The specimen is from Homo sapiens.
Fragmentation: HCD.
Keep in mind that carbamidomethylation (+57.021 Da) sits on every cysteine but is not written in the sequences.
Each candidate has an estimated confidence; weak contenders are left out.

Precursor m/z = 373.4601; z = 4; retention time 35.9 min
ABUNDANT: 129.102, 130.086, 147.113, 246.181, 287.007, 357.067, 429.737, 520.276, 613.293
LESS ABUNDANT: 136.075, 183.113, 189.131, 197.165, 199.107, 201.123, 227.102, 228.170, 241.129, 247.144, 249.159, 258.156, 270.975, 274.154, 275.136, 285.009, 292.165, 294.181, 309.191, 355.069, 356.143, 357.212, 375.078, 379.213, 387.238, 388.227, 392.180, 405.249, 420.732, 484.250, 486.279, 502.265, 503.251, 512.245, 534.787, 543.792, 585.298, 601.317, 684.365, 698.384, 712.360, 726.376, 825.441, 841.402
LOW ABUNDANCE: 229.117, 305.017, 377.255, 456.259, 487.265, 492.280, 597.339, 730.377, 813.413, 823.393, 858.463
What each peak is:
y1: 147.113
y2: 246.181
y5: 601.317
y6²⁺: 379.213
y7: 858.463
y7²⁺: 429.737
y8²⁺: 486.279
y9²⁺: 543.792
b2: 292.165
b3: 405.249
b4: 520.276
y1-H2O: 129.102
y1-NH3: 130.086
y2-H2O: 228.170
y3-H2O: 357.212
y7-H2O²⁺: 420.732
y9-H2O²⁺: 534.787
b2-H2O: 274.154
b2-NH3: 275.136
b3-H2O: 387.238
b4-H2O: 502.265
b4-NH3: 503.251
a3: 377.255
a4: 492.280
internal-PE-CO: 199.107
internal-ID-CO: 201.123
internal-PE: 227.102
internal-ID: 229.117
internal-TR: 258.156
internal-PEE: 356.143
internal-YID: 392.180
internal-TRPE: 484.250
internal-RPEE: 512.245
imm(Y): 136.075
Suggested sequence: KYIDITRPEEVK
Match probability: 0.99
Modified residues: none
Monoisotopic mass: 1489.8140 Da
Intensity explained: 57%
From protein: Reticulon-1 (RTN1, Q16799)
Residues the ladder does not order: K1-Y2, P8-E10